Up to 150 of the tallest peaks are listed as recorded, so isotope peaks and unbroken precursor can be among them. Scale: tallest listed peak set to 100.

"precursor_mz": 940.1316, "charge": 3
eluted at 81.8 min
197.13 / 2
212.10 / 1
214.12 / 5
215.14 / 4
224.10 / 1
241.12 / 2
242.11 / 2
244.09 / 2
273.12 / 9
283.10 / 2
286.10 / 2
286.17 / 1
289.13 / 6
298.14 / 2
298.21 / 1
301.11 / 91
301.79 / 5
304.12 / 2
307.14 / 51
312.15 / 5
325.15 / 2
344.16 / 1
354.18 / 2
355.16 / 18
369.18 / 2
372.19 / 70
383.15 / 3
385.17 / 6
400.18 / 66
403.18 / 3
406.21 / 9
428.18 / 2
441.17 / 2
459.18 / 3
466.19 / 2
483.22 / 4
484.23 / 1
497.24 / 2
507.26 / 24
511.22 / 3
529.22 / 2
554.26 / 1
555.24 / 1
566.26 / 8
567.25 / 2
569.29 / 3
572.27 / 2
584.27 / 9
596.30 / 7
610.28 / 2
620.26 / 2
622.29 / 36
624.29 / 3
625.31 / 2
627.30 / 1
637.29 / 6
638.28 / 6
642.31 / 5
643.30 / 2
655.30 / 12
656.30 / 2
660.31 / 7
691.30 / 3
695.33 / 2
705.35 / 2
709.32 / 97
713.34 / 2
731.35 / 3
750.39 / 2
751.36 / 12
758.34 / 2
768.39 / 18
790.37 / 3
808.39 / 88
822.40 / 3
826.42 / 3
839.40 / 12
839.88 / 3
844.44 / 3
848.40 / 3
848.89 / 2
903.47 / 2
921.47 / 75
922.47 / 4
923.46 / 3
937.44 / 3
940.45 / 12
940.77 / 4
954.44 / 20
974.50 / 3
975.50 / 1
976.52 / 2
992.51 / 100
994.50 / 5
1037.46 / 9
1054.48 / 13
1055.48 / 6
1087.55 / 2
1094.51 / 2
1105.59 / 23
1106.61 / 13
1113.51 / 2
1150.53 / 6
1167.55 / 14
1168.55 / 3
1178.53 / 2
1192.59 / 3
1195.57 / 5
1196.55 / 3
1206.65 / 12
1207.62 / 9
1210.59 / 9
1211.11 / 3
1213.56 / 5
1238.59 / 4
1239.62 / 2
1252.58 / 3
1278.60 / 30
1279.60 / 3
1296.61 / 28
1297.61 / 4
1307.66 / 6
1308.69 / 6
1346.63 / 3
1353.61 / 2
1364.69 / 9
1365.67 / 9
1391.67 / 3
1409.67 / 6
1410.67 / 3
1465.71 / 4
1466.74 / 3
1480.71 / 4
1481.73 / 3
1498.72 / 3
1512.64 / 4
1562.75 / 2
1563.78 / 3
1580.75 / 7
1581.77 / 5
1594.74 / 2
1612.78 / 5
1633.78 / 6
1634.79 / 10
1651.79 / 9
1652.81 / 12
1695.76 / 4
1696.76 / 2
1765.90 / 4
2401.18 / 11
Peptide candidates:
- GENVPVDGNTAIADTGTTLALVSDTVC(cam)K (prob. 0.99)
Chemical formula: C117H196N32O46S; Precursor mass error: +1.0 ppm; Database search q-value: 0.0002; Protein: Peptidase A1 domain-containing protein (SMACR_07843, A0A8S8ZLD4); Position in protein: 321-348; Precursor neutral mass: 2817.373 Da; Specificity: one end was not made by the enzyme; Order not shown by the fragments: G1-N3, D7-A11, G16-T17, C27-K28
Annotation:
* 992.51 = y9
* 709.32 = y6
* 301.11 = b3
* 808.39 = y7
* 921.47 = y8
* 372.19 = a4
* 400.18 = b4
* 307.14 = y2
* 622.29 = y5
* 507.26 = y4
* 1105.59 = y10
* 355.16 = y6^2+
* 1167.55 = b12
* 1054.48 = b11
* 1206.65 = y11
* 2401.18 = y24-H2O
* 1634.79 = y16-NH3
* 406.21 = y3
* 1037.46 = b11-NH3
* 273.12 = a3
* 1364.69 = y13
* 584.27 = int. PVDGNT
* 596.30 = b6
* 1055.48 = b11 isotope
* 1150.53 = b12-NH3
* 1307.66 = y26-H2O^2+
* 289.13 = y2-H2O
* 312.15 = int. PVD
* 214.12 = int. NV
* 922.47 = y8 isotope
* 215.14 = int. TL
* 483.22 = int. PVDGN
* 1238.59 = b13
* 1168.55 = b12 isotope
* 826.42 = y16^2+
* 974.50 = y9-H2O
* 790.37 = y7-H2O
* 383.15 = b4-NH3
* 691.30 = y6-H2O
* 403.18 = int. VSDT
* 1353.61 = b14
* 1594.74 = b17-H2O
* 903.47 = y8-H2O
* 497.24 = b5
* 244.09 = int. EN
* 283.10 = b3-H2O
* 369.18 = int. PVDG
* 286.17 = int. TAI
* 484.23 = int. PVDGN isotope
* 298.21 = int. LAL
* 975.50 = y9-H2O isotope

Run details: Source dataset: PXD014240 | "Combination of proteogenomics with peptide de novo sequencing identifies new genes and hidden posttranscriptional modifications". The sample was taken from Sordaria macrospora. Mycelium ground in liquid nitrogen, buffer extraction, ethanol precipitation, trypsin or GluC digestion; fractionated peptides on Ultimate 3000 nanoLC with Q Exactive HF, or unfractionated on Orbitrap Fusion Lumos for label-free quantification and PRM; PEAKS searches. Enzyme: trypsin.